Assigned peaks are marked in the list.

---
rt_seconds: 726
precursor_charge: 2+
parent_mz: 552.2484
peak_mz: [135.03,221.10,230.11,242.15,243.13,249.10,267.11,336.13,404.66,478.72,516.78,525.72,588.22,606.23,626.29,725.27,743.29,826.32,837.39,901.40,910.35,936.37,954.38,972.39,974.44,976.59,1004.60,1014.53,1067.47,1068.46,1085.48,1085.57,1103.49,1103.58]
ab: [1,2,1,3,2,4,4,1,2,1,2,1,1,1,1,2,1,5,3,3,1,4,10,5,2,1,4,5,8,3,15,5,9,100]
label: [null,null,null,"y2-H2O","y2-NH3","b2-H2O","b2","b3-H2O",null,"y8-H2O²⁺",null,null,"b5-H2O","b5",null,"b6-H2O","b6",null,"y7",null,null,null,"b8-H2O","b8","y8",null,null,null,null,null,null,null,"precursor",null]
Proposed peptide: EHSHDHTQL - 99%
Monoisotopic mass: 1102.4792 Da | Precursor mass error: +2.8 ppm | Bonds covered: 5 of 8 | Source protein: Zinc transporter ZIP9 (SLC39A9, Q9NUM3) | Species: Homo sapiens | Observed mass: 1102.482 Da | Residues the ladder does not order: S3-D5, T7-Q8

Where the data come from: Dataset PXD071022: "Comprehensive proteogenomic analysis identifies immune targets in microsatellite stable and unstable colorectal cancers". The sample under study is from Homo sapiens. The sample: material: primary tumor tissue (colon); clinical group: colorectal adenocarcinoma; extract: HLA class I peptides (W6/32 immunoprecipitation). Was there a digestion step? No, the peptides were measured without protease treatment. Measurements were performed with Orbitrap Ascend as the instrument.